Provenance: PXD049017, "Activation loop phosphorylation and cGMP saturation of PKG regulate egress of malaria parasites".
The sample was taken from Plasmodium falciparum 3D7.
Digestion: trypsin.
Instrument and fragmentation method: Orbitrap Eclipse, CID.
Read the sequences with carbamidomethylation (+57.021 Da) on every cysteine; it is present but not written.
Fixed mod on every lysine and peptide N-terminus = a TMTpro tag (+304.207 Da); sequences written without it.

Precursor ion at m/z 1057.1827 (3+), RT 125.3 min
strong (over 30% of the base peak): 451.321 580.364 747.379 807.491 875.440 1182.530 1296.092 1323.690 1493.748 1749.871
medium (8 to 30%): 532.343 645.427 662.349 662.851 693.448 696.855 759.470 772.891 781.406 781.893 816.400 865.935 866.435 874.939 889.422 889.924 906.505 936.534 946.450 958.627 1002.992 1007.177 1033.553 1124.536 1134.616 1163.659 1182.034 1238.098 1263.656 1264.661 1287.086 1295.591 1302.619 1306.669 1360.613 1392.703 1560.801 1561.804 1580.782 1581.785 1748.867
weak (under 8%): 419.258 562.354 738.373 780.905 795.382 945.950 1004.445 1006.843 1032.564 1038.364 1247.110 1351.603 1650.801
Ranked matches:
* NILNM(ox)LDEETSS(ph)VCINENLEK: 80%
* NILNM(ox)LDEETS(ph)SVCINENLEK: 15%
Protein match: Coatomer subunit beta, putative (PF3D7_1429800, Q8ILG6)
Position in protein: 1043-1063
Taxon: Plasmodium falciparum
Fragment ions, assuming the first:
- y1, 451.321
- y2, 580.364
- y3, 693.448
- y4, 807.491
- y5, 936.534
- y7, 1163.659
- y8, 1323.690
- y8++, 662.349
- y10++, 795.382
- y12++, 889.422
- b1, 419.258
- b2, 532.343
- b3, 645.427
- b4, 759.470
- b5, 906.505
- b7, 1134.616
- b8, 1263.656
- b9, 1392.703
- b10, 1493.748
- b11, 1580.782
- y2-H2O, 562.354
- y6-H2O, 1032.564
- y6-NH3, 1033.553
- y8-NH3, 1306.669
- b13-H3PO4, 1748.867
- y8++ isotope, 662.851
- y12++ isotope, 889.924
- b8 isotope, 1264.661
- b11 isotope, 1581.785
- b13-H3PO4 isotope, 1749.871